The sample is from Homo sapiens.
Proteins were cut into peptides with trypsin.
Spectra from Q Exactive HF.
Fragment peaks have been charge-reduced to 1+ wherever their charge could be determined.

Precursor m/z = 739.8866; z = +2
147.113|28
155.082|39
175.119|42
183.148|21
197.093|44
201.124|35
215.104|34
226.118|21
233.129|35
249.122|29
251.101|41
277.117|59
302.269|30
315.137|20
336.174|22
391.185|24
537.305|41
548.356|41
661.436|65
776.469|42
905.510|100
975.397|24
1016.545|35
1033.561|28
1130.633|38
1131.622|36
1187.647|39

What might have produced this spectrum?
1. GSFGPQEDLLFLR - high, 99%

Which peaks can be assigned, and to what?
155.08 -> int(GP), 175.12 -> y1, 226.12 -> int(PQ), 548.36 -> y4, 661.44 -> y5, 776.47 -> y6, 905.51 -> y7, 1016.55 -> y8-NH3, 1033.56 -> y8, 1130.63 -> y9, 1187.65 -> y10